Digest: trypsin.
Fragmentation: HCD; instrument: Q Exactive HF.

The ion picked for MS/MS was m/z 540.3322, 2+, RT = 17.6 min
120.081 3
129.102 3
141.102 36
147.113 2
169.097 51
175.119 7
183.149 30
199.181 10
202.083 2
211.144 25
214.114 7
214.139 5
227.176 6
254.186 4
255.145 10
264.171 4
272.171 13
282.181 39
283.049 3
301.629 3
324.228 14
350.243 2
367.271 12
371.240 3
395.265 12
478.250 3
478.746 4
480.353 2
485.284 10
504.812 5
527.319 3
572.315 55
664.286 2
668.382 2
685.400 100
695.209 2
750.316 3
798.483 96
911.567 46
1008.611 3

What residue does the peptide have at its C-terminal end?
R (arginine).

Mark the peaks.
175.119: y1
272.171: y2
371.240: y3
485.284: y4
572.315: y5
685.400: y6
798.483: y7
911.567: y8
1008.611: y9
504.812: y9(2+)
169.097: b2
282.181: b3
395.265: b4
255.145: y2-NH3
264.171: b3-H2O
141.102: a2
254.186: a3
367.271: a4
183.149: internal PI-CO
199.181: internal II-CO
202.083: internal SN
211.144: internal PI
227.176: internal II
324.228: internal PII

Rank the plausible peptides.
  APIIISNVPR, 0.99

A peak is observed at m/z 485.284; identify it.
The peak at m/z 485.284 comes from y4, that is, the last 4 residues (NVPR), charge 1+.